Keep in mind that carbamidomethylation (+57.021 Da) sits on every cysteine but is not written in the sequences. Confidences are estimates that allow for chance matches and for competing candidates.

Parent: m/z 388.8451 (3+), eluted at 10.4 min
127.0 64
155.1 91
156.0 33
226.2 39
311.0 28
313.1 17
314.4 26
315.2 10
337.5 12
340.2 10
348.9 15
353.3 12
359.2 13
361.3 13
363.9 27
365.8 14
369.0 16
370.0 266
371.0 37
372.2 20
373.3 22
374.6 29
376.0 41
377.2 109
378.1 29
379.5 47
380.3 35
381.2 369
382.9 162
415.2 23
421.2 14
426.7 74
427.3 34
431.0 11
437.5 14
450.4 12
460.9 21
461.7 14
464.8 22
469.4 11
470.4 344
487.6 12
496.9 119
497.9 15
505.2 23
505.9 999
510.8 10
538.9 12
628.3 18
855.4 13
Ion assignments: y7 2+ (426.7), y8 2+ +S (470.4), y9 2+ +A (505.9), y10 3+ +P (370.0), b2 +GP (155.1), b3 +A (226.2), b10 2+ (505.2), a2 (127.0), y9-H2O 2+ or b10-NH3 2+ (496.9)
Best match: GPASSHCQLAH [confident, 99%]
Mods: only the fixed ones | Molecular formula: C47H73N17O16S | Explained intensity: 59% | Observed mass: 1163.513 Da | Termini: one end was not made by the enzyme | Residues whose order the peaks leave open: S5-A10

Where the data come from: The sample: run type: standard; material: synthetic tryptic peptide pool. The fragmentation method was CID, and the measurements were made on Orbitrap Fusion ETD. Fragment masses are of low resolution, good to about 0.5 m/z. Origin: chemical peptide synthesis.